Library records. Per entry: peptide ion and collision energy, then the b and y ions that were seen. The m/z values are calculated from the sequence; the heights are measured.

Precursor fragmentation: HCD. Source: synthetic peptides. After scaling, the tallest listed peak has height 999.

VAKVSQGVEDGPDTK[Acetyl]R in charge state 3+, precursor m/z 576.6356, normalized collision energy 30
171.113 ... 200 b2
175.119 ... 160 y1
299.208 ... 90 b3
329.680 ... 989 y5++
335.698 ... 130 b7++
345.224 ... 190 y2
358.190 ... 450 y6++
385.232 ... 80 b8++
398.276 ... 130 b4
415.704 ... 70 y7++
446.272 ... 480 y3
449.753 ... 30 b9++
480.225 ... 20 y8++
485.308 ... 40 b5
507.267 ... 50 b10++
561.299 ... 440 y4
613.367 ... 120 b6
658.352 ... 979 y5
670.388 ... 819 b7
715.373 ... 999 y6
769.457 ... 300 b8
779.397 ... 110 y14++
814.916 ... 130 y15++
830.400 ... 889 y7
898.499 ... 90 b9
959.443 ... 719 y8
1013.526 ... 110 b10
1058.511 ... 20 y9
1070.548 ... 70 b11
1115.533 ... 50 y10

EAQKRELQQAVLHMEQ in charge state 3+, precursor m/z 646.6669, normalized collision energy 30
147.076 ... 999 y1
201.087 ... 80 b2
276.119 ... 240 y2
329.146 ... 40 b3
371.696 ... 40 b6++
407.159 ... 200 y3
428.238 ... 40 b7++
492.267 ... 120 b8++
544.218 ... 260 y4
556.296 ... 120 b9++
591.815 ... 140 b10++
657.302 ... 180 y5
663.330 ... 20 y11++
697.891 ... 420 b12++
741.380 ... 100 y12++
742.384 ... 80 b6
756.371 ... 180 y6
766.421 ... 699 b13++
805.428 ... 100 y13++
827.408 ... 200 y7
831.941 ... 320 b14++
855.468 ... 60 b7
869.457 ... 120 y14++
896.462 ... 300 b15++
955.467 ... 100 y8
983.527 ... 60 b8
1182.623 ... 40 b10
1281.691 ... 40 b11
1394.775 ... 80 b12

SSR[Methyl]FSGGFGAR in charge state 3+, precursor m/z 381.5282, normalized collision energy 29
175.071 ... 10 b2
175.119 ... 270 y1
225.627 ... 90 y4++
246.156 ... 90 y2
303.178 ... 999 y3
345.188 ... 100 b3
450.246 ... 270 y4
484.757 ... 110 y9++
492.257 ... 80 b4
507.267 ... 230 y5
528.273 ... 380 y10++
564.289 ... 260 y6
579.289 ... 80 b5
636.310 ... 110 b6
651.321 ... 70 y7
693.331 ... 460 b7

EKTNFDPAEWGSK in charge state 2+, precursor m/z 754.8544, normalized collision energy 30
147.113 ... 60 y1
234.145 ... 70 y2
258.145 ... 90 b2
291.166 ... 170 y3
473.235 ... 70 b4
477.246 ... 350 y4
606.288 ... 110 y5
677.325 ... 50 y6
690.333 ... 40 y12++
735.331 ... 30 b6
774.378 ... 999 y7
889.405 ... 280 y8
903.421 ... 20 b8
1032.463 ... 20 b9
1036.473 ... 300 y9

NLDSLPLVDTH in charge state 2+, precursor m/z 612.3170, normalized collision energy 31
156.077 ... 100 y1
228.134 ... 470 b2
257.124 ... 170 y2
341.182 ... 50 y6++
343.161 ... 130 b3
372.151 ... 230 y3
430.193 ... 160 b4
471.220 ... 140 y4
543.277 ... 40 b5
584.304 ... 50 y5
681.357 ... 999 y6
794.441 ... 100 y7
881.473 ... 150 y8
996.500 ... 350 y9

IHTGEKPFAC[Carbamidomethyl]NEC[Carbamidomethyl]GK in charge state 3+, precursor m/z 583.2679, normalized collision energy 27
204.134 ... 23 y2
251.150 ... 340 b2
352.198 ... 45 b3
364.165 ... 34 y3
538.262 ... 11 b5
541.723 ... 91 y9++
605.771 ... 45 y10++
607.250 ... 23 y5
666.357 ... 11 b6
698.803 ... 170 y12++
749.327 ... 999 y13++
767.281 ... 57 y6
801.345 ... 11 b14++
817.856 ... 34 y14++
838.318 ... 68 y7
985.387 ... 23 y8
1082.439 ... 159 y9

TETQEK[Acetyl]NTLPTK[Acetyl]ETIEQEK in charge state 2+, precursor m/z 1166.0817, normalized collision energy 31
231.098 ... 70 b2
404.214 ... 30 y3
460.204 ... 30 b4
533.257 ... 160 y4
589.246 ... 40 b5
646.341 ... 50 y5
747.388 ... 180 y6
759.352 ... 30 b6
876.431 ... 120 y7
974.443 ... 40 b8
1046.536 ... 70 y8
1147.584 ... 40 y9
1244.637 ... 999 y10
1357.721 ... 170 y11
1458.769 ... 130 y12
1572.812 ... 60 y13

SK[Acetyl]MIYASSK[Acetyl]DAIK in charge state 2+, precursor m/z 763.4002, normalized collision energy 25
147.113 ... 70 y1
258.145 ... 639 b2
331.234 ... 20 y3
389.185 ... 669 b3
446.261 ... 40 y4
502.269 ... 240 b4
616.366 ... 40 y5
634.831 ... 90 y11++
665.333 ... 80 b5
703.398 ... 110 y6
736.370 ... 60 b6
790.430 ... 320 y7
823.402 ... 20 b7
861.468 ... 509 y8
1024.531 ... 999 y9
1137.615 ... 519 y10
1266.604 ... 20 b11
1268.656 ... 669 y11

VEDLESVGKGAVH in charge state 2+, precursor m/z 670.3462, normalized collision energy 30
156.077 ... 999 y1
229.118 ... 608 b2
255.145 ... 174 y2
344.145 ... 999 b3
377.714 ... 87 y8++
383.204 ... 174 y4
457.229 ... 130 b4
498.777 ... 261 y10++
511.299 ... 130 y5
556.291 ... 478 y11++
568.320 ... 652 y6
586.272 ... 87 b5
620.812 ... 304 y12++
667.389 ... 304 y7
673.304 ... 87 b6
754.421 ... 739 y8
883.463 ... 565 y9
1085.547 ... 174 b11
1111.574 ... 391 y11
1184.616 ... 217 b12

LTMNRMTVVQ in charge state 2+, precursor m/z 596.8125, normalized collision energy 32
147.076 ... 999 y1
215.139 ... 110 b2
246.145 ... 420 y2
424.710 ... 50 b7++
474.244 ... 20 b8++
616.324 ... 70 b5
747.364 ... 60 b6
847.445 ... 130 y7
848.412 ... 270 b7
947.480 ... 749 b8
978.486 ... 320 y8
1046.549 ... 430 b9
1079.534 ... 100 y9

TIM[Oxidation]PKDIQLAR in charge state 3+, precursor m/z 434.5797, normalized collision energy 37
175.119 ... 410 y1
215.139 ... 160 b2
246.156 ... 210 y2
359.240 ... 340 y3
362.174 ... 40 b3
422.256 ... 140 y7++
470.782 ... 200 y8++
487.299 ... 340 y4
544.300 ... 80 y9++
600.383 ... 490 y5
702.349 ... 30 b6
715.410 ... 999 y6
843.505 ... 360 y7
940.557 ... 220 y8